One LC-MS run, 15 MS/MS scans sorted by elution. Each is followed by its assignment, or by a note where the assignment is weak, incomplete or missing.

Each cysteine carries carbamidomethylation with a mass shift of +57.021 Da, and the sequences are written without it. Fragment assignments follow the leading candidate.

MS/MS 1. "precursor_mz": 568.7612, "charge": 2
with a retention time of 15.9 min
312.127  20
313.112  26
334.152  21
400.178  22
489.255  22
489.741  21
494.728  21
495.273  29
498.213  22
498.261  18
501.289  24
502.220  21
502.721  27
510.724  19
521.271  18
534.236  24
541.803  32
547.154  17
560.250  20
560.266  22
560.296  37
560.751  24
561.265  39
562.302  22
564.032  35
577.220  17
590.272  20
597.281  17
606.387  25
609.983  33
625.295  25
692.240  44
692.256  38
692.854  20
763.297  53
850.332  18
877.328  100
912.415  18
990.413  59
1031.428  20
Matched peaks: 560.296: y5 | 577.220: b4 | 692.256: b5 | 763.297: b6 | 877.328: b7 | 990.413: b8 | 494.728: y8-17^2+ | 560.250: p-17^2+ | 560.751: p-17^2+ iso1
Rank 1: MRECDANLK (prob. 75%)
Observed mass: 1135.508 Da

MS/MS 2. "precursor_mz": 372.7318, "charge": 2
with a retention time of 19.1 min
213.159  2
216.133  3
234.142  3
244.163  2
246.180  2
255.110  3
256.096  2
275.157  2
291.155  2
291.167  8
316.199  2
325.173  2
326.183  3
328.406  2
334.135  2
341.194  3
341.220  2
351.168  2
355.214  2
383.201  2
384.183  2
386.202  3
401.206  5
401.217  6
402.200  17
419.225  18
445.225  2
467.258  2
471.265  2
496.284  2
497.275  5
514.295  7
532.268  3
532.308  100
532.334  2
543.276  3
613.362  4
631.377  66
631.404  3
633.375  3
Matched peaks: 234.142: y2 | 291.167: y3 | 419.225: y4 | 532.308: y5 | 631.377: y6 | 213.159: b2 | 216.133: y2-18 | 401.217: y4-18 | 402.200: y4-17 | 514.295: y5-18 | 613.362: y6-18 | 341.220: int. VIQ | 386.202: int. IQGS
Rank 1: IVIQGSK (prob. 95%)
Formula: C33H61N9O10; Protein's organism: Candidatus Lokiarchaeum; Observed mass: 743.449 Da; Order not fixed by the main ion series: S6-K7

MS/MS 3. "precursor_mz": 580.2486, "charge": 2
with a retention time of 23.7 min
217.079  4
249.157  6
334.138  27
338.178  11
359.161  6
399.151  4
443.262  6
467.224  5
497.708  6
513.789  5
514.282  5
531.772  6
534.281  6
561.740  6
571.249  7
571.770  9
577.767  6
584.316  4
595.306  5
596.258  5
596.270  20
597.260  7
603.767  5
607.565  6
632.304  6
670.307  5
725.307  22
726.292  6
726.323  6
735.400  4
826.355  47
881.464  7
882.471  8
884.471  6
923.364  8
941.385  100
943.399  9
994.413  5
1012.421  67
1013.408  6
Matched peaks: none made
Rank 1: not identified
Observed mass: 1158.483 Da

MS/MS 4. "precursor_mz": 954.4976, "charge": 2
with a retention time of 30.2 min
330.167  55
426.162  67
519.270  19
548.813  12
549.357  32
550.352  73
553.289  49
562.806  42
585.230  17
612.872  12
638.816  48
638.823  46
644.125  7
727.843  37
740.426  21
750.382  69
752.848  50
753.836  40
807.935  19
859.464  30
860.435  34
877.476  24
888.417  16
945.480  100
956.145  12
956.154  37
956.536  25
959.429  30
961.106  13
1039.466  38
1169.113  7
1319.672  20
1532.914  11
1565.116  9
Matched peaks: none made
Rank 1: no peptide assigned
Observed mass: 1906.981 Da

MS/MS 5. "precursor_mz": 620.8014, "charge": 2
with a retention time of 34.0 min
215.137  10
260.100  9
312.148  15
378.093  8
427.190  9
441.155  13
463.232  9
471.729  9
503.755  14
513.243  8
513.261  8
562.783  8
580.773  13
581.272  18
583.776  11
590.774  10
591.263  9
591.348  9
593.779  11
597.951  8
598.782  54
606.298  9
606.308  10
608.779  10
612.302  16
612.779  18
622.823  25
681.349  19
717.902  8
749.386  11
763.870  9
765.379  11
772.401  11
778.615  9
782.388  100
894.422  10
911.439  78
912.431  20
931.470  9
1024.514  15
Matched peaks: 681.349: y5 | 782.388: y6 | 911.439: y7 | 1024.514: y8 | 765.379: y6-17 | 894.422: y7-17 | 503.755: y8-18^2+
Rank 1: ESLETEEYLK (prob. 85%)
Formula: C54H85N11O22; Protein's organism: Candidatus Lokiarchaeum; Observed mass: 1239.588 Da; Order not fixed by the main ion series: E1-S2, E6-K10

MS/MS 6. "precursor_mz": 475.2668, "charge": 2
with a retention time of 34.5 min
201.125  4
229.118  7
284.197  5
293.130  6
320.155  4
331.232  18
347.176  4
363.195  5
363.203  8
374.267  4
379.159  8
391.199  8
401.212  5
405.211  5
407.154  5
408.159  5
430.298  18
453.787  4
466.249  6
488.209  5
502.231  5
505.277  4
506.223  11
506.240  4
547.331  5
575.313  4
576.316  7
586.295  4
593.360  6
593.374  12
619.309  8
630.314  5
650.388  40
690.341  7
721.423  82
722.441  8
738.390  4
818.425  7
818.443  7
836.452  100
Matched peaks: none made
Rank 1: not identified
Observed mass: 948.519 Da

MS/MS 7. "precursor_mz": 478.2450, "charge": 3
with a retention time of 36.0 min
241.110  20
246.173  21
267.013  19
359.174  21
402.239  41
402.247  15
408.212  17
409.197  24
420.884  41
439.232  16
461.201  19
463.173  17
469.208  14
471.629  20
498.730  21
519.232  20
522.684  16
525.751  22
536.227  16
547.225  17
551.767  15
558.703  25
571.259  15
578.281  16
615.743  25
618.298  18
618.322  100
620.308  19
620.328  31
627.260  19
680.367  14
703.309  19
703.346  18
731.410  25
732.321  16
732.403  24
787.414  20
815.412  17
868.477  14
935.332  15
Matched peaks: none made
Rank 1: no peptide assigned
Observed mass: 1431.713 Da

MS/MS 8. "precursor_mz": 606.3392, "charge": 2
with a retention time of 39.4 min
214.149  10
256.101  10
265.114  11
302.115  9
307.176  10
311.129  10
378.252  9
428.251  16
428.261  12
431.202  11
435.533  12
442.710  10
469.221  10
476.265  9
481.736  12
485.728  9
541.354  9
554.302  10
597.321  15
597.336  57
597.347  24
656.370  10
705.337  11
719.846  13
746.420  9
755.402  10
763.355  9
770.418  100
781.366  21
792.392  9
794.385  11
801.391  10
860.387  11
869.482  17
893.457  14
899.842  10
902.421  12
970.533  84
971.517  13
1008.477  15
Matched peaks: 755.402: b6 | 597.336: p-18^2+
Rank 1: HYLEVLPGVGK (prob. 40%)
Observed mass: 1210.664 Da

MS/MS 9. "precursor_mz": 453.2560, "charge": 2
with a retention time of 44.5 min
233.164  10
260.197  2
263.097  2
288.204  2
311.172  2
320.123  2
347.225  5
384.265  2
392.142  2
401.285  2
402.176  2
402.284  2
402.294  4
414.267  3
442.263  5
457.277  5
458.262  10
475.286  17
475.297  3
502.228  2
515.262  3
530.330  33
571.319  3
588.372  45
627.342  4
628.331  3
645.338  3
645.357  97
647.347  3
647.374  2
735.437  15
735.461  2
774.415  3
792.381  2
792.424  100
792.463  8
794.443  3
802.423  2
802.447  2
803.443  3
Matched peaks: 288.204: y2 | 401.285: y3 | 530.330: y4 | 645.357: y5 | 792.424: y6 | 384.265: y3-17 | 627.342: y5-18 | 628.331: y5-17 | 774.415: y6-18 | 233.164: a2 | 392.142: int. FDE
Rank 1: IFDELIR (prob. 95%)
Formula: C42H68N10O12; Protein's organism: Candidatus Lokiarchaeum; Observed mass: 904.497 Da; Order not fixed by the main ion series: I6-R7
Further peaks fit a co-eluting peptide: NGFIQSLK (2+, m/z 453.76): 260.197: y2 | 475.286: y4 | 588.372: y5 | 735.437: y6 | 792.463: y7

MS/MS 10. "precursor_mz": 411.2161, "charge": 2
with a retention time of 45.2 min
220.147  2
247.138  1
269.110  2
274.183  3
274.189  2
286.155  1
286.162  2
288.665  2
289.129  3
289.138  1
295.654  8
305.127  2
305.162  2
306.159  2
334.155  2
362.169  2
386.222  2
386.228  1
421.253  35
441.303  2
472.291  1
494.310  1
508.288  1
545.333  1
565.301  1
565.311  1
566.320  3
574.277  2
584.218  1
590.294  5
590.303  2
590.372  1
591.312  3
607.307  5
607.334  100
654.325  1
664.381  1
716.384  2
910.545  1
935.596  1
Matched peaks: none made
Rank 1: none found
Observed mass: 820.418 Da

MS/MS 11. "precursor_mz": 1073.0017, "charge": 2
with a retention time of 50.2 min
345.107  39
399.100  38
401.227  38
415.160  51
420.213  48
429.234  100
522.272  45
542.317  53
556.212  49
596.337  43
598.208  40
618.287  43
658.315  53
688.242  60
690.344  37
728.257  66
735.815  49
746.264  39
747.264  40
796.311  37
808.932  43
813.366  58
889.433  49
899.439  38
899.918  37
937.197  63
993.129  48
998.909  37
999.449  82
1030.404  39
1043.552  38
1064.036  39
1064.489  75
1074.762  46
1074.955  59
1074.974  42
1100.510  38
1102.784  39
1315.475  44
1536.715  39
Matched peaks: 1030.404: y8 | 429.234: b4 | 542.317: b5 | 1064.489: p-17^2+
Rank 1: DTVIISGTLTNFCCDTTAR (prob. 50%)
Observed mass: 2143.989 Da

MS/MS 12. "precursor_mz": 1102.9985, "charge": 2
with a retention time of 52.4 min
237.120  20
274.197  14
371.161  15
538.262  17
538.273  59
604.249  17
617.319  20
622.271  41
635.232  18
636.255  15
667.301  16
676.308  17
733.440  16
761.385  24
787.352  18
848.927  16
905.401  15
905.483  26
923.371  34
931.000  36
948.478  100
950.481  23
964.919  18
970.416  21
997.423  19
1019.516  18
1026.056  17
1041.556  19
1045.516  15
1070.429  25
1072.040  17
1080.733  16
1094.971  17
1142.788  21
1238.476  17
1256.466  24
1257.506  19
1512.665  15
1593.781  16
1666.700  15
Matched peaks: none made
Rank 1: none found
Observed mass: 2203.982 Da

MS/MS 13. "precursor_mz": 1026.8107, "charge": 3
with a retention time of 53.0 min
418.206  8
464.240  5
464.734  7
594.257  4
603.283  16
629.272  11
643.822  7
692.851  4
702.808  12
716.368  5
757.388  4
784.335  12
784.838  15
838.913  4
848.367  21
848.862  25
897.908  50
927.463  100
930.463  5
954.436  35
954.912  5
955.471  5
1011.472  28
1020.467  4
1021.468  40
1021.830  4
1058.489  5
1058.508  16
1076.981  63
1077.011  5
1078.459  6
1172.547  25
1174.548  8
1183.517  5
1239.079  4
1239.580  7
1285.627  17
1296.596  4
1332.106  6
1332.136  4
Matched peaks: none made
Rank 1: no peptide assigned
Observed mass: 3077.410 Da

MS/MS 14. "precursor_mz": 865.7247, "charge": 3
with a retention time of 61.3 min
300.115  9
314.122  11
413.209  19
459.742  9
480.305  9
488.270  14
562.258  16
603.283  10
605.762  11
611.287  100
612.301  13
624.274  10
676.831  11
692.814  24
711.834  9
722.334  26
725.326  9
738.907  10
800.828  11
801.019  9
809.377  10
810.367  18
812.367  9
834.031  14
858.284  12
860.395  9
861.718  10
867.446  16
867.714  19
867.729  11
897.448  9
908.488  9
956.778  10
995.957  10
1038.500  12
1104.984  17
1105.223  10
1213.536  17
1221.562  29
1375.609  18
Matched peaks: none made
Rank 1: not identified
Observed mass: 2594.152 Da

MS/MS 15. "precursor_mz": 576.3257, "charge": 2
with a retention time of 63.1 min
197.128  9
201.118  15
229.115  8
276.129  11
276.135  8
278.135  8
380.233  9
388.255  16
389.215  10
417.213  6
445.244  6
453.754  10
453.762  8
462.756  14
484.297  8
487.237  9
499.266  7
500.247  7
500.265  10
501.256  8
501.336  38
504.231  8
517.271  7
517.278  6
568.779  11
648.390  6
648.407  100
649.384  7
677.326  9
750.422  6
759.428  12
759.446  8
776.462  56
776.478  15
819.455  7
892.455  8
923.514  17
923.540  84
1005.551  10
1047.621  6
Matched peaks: 388.255: y3 | 501.336: y4 | 648.407: y5 | 776.462: y6 | 923.540: y7 | 229.115: b2 | 892.455: b7 | 1005.551: b8 | 759.446: y6-17 | 453.754: y7-17^2+ | 276.135: int. FQ | 389.215: int. IFQ | 517.278: int. QFIQ
Rank 1: DIFQFIQLK (prob. 98%)
Formula: C56H86N12O14; Protein's organism: Candidatus Lokiarchaeum; Observed mass: 1150.637 Da; Order not fixed by the main ion series: D1-I2

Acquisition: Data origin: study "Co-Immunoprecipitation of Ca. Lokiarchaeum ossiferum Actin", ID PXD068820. The specimen is from Candidatus Lokiarchaeum ossiferum. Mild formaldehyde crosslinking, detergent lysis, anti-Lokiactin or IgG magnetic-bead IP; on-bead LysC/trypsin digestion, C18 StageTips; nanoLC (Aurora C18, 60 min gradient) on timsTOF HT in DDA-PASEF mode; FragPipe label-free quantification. The sample: material: formaldehyde-crosslinked cell lysate; treatment: anti-Lokiactin antibody pull-down; extract: immunoprecipitation, on-bead digest. The proteins had been digested by trypsin. Instrument of acquisition: timsTOF HT.